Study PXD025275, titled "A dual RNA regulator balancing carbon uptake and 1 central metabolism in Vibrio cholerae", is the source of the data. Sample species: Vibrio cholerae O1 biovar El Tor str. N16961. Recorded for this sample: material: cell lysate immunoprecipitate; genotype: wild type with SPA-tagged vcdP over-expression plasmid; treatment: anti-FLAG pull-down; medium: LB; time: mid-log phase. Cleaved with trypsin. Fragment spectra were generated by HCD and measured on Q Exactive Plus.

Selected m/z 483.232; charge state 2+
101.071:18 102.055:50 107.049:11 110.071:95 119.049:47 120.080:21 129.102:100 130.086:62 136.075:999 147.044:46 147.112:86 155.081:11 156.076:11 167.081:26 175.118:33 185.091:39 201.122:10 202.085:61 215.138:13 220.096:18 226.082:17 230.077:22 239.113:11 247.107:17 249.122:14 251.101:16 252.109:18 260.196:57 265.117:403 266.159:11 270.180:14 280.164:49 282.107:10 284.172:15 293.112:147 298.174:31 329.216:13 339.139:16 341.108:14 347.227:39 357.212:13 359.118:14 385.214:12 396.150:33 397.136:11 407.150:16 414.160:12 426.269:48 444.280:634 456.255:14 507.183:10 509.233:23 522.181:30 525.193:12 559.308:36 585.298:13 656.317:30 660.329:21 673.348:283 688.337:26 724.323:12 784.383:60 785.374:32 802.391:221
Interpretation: YENDPSIK
Confidence: 0.99
Formula: C42H64N10O16
Theoretical neutral mass: 964.4502 Da
Matched intensity: 82%
Bond coverage: 7 of 7
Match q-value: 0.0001
Source protein: Ribonucleoside-diphosphate reductase (VC_1256, Q9KSK0)
Residues: 382-389
Measured neutral mass: 964.449 Da
Order not fixed by the main ion series: none
Fragment matches:
  102.055 Imm-E
  129.102 y1-H2O
  130.086 y1-NH3
  136.075 Imm-Y
  147.112 y1
  167.081 int PS-H2O
  185.091 int PS
  201.122 int SI
  230.077 int ND
  260.196 y2
  265.117 a2
  280.164 int PSI-H2O
  293.112 b2
  298.174 int PSI
  329.216 y3-H2O
  341.108 int END-H2O
  347.227 y3
  359.118 int END
  407.150 b3
  414.160 int NDPS
  426.269 y4-H2O
  444.280 y4
  522.181 b4
  559.308 y5
  656.317 y6-NH3
  673.348 y6
  784.383 y7-H2O
  802.391 y7